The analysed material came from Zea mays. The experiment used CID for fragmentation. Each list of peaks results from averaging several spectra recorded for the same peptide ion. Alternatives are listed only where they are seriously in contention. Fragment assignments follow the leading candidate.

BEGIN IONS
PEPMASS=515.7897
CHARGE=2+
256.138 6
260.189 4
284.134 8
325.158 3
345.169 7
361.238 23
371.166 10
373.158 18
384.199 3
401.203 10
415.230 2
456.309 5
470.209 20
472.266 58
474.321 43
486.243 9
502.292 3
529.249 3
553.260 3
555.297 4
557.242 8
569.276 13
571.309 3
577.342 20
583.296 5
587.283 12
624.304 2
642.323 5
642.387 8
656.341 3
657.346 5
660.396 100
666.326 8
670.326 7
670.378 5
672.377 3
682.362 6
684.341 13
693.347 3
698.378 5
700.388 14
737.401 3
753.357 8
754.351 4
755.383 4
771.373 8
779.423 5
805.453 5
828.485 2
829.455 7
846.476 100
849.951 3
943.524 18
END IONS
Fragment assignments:
260.189,y2 +IK
361.238,y3 +T
474.321,y4 +L
660.396,y5 +W
846.476,y6 +W
943.524,y7 +P
472.266,y7 2+
371.166,b3 +SPW
557.242,b4 +W
670.326,b5 +L
771.373,b6 +T
456.309,y4-H2O
642.387,y5-H2O
829.455,y6-NH3
415.230,y6-NH3 2+
753.357,b6-H2O
529.249,a4
642.323,a5
256.138,internal-PW-CO
284.134,internal-PW
345.169,internal-WW-CO
373.158,internal-WW
470.209,internal-PWW
486.243,internal-WWL
583.296,internal-PWWL
587.283,internal-WWLT
684.341,internal-PWWLT
754.351,b6-H2O 13C
Sequence: SPWWLTIK - 0.99
Modifications: none; Theoretical neutral mass: 1029.5648 Da; Residues the ladder does not order: I7-K8